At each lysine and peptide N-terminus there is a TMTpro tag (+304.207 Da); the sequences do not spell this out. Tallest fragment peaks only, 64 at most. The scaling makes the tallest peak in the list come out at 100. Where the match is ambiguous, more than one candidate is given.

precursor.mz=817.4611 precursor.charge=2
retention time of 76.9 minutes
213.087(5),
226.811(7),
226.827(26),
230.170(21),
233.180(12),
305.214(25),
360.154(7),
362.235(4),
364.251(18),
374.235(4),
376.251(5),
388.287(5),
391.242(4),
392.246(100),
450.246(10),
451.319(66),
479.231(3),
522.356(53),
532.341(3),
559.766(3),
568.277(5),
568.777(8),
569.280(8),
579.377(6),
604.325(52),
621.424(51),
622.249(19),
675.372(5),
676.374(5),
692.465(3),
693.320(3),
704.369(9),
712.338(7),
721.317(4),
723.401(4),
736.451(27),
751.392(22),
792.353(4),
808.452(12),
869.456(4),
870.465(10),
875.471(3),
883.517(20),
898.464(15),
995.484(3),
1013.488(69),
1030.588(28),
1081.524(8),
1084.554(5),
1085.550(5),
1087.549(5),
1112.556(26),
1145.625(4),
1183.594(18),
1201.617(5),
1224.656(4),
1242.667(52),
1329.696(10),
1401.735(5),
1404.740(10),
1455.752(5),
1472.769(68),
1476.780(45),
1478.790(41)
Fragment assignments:
m/z 213.087: int. PD
m/z 305.214: whole tag
m/z 360.154: int. PDF
m/z 364.251: a1
m/z 392.246: b1
m/z 451.319: y1
m/z 522.356: y2
m/z 604.325: b3
m/z 621.424: y3
m/z 622.249: int. PDFFD
m/z 721.317: int. PDFFDV
m/z 723.401: a4
m/z 736.451: y4
m/z 751.392: b4
m/z 808.452: precursor-H2O++
m/z 870.465: a5
m/z 883.517: y5
m/z 898.464: b5
m/z 995.484: b6-H2O
m/z 1013.488: b6
m/z 1030.588: y6
m/z 1112.556: b7
m/z 1145.625: y7
m/z 1183.594: b8
m/z 1224.656: y8-H2O
m/z 1242.667: y8
Possible peptides:
  SPDFFDVAK: 99%
Modifications: only the fixed ones; Formula: C64[13C]14H118N12[15N]4O21; Calculated mass: 1632.9009 Da; Precursor error: +4.2 ppm; Matched intensity: 65%; Cleavages seen: 8 of 8; Neutral mass: 1632.908 Da

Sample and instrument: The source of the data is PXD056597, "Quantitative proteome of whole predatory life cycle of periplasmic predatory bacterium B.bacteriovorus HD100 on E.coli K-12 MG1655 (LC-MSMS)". Biological source: Bdellovibrio bacteriovorus HD100. Conditions of this sample: strain: HD100 and K-12 MG1655; material: cell pellet; genotype: wild type; medium: Ca/HEPES buffer. Proteins were digested with trypsin. Source instrument: Orbitrap Fusion Lumos.